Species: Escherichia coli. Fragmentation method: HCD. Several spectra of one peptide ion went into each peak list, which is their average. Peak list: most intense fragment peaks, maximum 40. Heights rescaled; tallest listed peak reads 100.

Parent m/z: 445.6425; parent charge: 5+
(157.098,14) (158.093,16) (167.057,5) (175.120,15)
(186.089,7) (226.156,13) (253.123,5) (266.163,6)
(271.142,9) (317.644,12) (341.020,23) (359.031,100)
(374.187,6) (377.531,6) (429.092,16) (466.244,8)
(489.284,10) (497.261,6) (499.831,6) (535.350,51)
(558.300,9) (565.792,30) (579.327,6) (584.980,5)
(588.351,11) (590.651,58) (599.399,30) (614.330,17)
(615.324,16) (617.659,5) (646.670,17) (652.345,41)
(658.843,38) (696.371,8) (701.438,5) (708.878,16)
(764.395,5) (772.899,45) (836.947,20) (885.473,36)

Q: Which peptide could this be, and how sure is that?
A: IGVNAPKEVSVHREEIYQR, probability 99%

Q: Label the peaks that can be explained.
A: 175.120 -> y1+ | 466.244 -> y3+ | 579.327 -> y4+ | 497.261 -> y7++ | 565.792 -> y8++ | 377.531 -> y8+++ | 615.324 -> y9++ | 658.843 -> y10++ | 772.899 -> y12++ | 836.947 -> y13++ | 558.300 -> y13+++ | 885.473 -> y14++ | 590.651 -> y14+++ | 614.330 -> y15+++ | 652.345 -> y16+++ | 158.093 -> y1-NH3+ | 157.098 -> GV internal | 186.089 -> NA internal | 226.156 -> PK internal | 271.142 -> GVN internal

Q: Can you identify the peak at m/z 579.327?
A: The peak at m/z 579.327 is the ion y4+, which here means the last 4 residues (IYQR), charge 1+.

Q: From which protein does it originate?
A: Carbon storage regulator (csrA, P69913), residues 32 to 50.